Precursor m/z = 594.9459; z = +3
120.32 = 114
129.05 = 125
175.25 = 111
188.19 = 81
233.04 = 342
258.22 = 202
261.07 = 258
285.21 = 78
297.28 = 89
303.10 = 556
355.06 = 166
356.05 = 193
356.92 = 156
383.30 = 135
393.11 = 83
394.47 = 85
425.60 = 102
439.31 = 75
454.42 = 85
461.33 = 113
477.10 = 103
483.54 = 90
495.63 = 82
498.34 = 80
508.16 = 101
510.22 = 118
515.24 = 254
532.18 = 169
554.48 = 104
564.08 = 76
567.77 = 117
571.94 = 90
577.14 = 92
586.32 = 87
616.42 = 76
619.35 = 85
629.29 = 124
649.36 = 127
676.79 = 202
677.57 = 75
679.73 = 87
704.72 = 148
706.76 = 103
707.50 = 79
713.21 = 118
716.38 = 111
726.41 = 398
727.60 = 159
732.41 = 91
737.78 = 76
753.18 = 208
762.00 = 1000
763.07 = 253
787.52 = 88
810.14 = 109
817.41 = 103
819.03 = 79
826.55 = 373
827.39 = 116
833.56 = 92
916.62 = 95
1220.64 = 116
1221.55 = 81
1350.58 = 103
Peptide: MEAVDRFFASNPDQR
Match confidence: 99%
Precursor error: +0.2 ppm; Explained intensity: 46%; Precursor neutral mass: 1781.816 Da
Annotated peaks: 175.25: y_1; 233.04: a_2; 258.22: y_4^2+; 261.07: b_2; 285.21: y_2-H2O; 303.10: y_2; 394.47: y_7^2+; 425.60: b_7^2+; 498.34: y_4-NH3; 515.24: y_4; 619.35: y_10^2+; 629.29: y_5; 676.79: y_11^2+; 716.38: y_6; 726.41: y_12^2+; 762.00: y_13^2+; 787.52: y_7; 826.55: y_14^2+

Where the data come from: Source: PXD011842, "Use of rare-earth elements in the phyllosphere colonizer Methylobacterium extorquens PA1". The sample was sourced from Methylorubrum extorquens PA1. The digest was prepared with trypsin. Measured on Orbitrap Fusion (HCD). Fragments were measured at unit resolution, so match them within 0.5 m/z.